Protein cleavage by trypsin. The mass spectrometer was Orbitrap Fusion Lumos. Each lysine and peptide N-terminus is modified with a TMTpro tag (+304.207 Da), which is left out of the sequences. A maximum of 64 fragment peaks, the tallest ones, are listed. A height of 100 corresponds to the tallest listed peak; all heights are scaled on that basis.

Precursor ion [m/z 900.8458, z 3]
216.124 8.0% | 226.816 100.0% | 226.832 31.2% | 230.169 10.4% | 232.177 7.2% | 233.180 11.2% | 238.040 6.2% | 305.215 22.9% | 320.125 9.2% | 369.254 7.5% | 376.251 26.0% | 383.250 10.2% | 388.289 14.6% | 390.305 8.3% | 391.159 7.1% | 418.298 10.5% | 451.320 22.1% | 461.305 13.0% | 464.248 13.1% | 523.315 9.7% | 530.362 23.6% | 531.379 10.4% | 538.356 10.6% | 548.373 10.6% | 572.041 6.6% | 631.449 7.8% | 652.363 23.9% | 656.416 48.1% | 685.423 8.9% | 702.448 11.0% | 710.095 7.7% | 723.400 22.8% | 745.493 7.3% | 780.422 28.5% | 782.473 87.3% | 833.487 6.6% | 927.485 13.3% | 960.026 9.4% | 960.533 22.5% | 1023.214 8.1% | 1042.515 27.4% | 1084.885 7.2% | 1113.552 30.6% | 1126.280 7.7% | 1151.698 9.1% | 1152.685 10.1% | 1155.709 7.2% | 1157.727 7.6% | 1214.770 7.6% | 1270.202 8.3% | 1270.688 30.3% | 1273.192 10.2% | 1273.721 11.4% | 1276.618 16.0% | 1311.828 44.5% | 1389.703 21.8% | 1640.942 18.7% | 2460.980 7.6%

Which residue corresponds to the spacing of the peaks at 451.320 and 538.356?
The gap comes to 87.036. The residue that fits is serine (S), residue mass 87.032.

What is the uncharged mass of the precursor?
2699.516 Da, found by subtracting 1.00728 from the m/z and multiplying the difference by 3.

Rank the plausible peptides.
AFEAGFDAYLPKPFSK - very high, 99%

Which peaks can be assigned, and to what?
451.320 y1, 538.356 y2, 685.423 y3, 782.473 y4, 1214.770 y5, 1311.828 y6, 656.416 y6(2+), 376.251 b1, 523.315 b2, 652.363 b3, 723.400 b4, 780.422 b5, 927.485 b6, 1042.515 b7, 1113.552 b8, 1276.618 b9, 1389.703 b10, 960.026 b12(2+), 320.125 int. GFD, 391.159 int. AGFD, 530.362 int. PK, 305.215 cleaved tag

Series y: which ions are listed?
y1, y2, y3, y4, y5 and y6.